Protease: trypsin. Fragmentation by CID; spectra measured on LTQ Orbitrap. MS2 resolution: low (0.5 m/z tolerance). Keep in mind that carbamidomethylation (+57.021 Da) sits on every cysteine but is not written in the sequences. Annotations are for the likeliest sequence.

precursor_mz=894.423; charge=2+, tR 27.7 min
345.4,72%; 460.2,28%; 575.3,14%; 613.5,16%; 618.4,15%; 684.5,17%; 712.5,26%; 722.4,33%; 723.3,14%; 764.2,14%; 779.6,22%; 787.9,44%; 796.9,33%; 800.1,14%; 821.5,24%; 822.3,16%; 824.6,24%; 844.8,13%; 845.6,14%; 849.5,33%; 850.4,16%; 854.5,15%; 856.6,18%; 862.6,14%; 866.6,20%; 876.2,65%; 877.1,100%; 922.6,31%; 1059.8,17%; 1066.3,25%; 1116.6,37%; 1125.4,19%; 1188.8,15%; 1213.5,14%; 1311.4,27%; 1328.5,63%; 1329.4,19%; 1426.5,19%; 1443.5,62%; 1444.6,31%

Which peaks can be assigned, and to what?
y3 +IGR = 345.4, y4 +D = 460.2, y5 +D = 575.3, y6 +F = 722.4, y7 +V = 821.5, y8 +T = 922.6, y9 +H = 1059.8, y10 +G = 1116.6, y15++ = 787.9, b9 = 866.6, b12 +TVF = 1213.5, b13 +D = 1328.5, b14 +D = 1443.5, b9-NH3 = 849.5, b14-NH3 = 1426.5, y6 isotope = 723.3, b9-NH3 isotope = 850.4, b13 isotope = 1329.4, b14 isotope = 1444.6

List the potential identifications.
VNSGENAGHTVFDDIGR
Reliability: 0.99

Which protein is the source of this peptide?
Adenylosuccinate synthetase (Tb11.02.1120, Q386E7), residues 97 to 113.

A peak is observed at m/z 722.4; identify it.
At m/z 722.4 the ion is y6, which denotes the last 6 residues (FDDIGR), charge 1+.